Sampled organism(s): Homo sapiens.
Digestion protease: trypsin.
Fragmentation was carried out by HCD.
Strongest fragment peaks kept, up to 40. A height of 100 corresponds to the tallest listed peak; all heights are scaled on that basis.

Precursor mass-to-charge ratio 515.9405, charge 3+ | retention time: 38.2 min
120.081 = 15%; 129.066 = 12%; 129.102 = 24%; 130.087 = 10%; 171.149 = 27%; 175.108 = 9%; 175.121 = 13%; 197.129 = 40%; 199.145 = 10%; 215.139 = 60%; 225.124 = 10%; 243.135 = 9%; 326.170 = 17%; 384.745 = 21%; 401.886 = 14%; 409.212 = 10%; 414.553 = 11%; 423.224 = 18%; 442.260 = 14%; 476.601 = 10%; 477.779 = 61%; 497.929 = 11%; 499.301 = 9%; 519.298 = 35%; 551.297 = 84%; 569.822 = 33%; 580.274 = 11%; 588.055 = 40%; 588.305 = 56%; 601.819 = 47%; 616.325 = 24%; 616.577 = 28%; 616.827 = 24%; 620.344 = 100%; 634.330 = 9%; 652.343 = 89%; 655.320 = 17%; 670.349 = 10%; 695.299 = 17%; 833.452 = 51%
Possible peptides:
  EITTM[Oxidation]ADRINLPR (prob. 99%)
Calculated mass: 1544.7981 Da
Backbone bonds with an ion: 8 of 12
Precursor neutral mass: 1544.800 Da
Residues the ladder does not order: E1-I2, R8-I9, N10-P12
What each peak is: 175.121 = y1; 215.139 = a2; 225.124 = b2-H2O; 243.135 = b2; 326.170 = b3-H2O; 384.745 = y6++; 442.260 = y7++; 477.779 = y8++; 499.301 = y4; 519.298 = y9-CH4SO++; 551.297 = y9++; 569.822 = y10-CH4SO++; 601.819 = y10++; 620.344 = y11-CH4SO++; 652.343 = y11++